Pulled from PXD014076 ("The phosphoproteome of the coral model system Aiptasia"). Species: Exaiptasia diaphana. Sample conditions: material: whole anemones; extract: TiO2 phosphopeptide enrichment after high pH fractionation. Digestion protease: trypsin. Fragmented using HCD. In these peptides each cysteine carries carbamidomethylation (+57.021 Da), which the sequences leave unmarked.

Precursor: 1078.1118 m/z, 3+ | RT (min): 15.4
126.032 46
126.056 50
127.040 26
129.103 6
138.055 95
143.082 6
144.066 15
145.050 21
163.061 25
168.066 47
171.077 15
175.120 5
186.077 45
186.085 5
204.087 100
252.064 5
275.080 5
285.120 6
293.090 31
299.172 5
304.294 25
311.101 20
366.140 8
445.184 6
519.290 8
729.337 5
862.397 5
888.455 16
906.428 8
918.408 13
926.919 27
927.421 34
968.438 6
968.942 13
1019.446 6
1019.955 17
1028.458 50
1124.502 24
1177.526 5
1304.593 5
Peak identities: y(1) +R (175.120); y(5) (519.290); y(9) (906.428); y(11) +SM (1124.502); b(4) (445.184); b(7) +GNL (729.337); HexNAc fragment oxonium (138.055); HexNAc fragment oxonium (144.066); HexNAc-2H2O oxonium (168.066); HexNAc-H2O oxonium (186.077); HexNAc oxonium (204.087); HexHexNAc oxonium (366.140); Y0++ (926.919); Y1++ (1028.458); Y0++ M+1 (927.421)
Call: YSGHGN[Glycan:HexNAc2Hex6]LSMGNTDTGSVR with an M+1 precursor
ID confidence: 0.90
Could also be: nothing close
Mods: an N-glycan of composition HexNAc2Hex6 on N6 | Molecular formula: C126H203N27O69S | Monoisotopic mass: 3230.2927 Da | Bonds covered: 5 of 17 | Source protein: JmjC domain-containing protein (A0A913XIE6) | Location: 306-323 | Species: Exaiptasia diaphana | Observed mass: 3231.314 Da (M+1 peak) | Residues whose order the peaks leave open: Y1-H4, G5-L7, S8-M9, G10-D13, T14-V17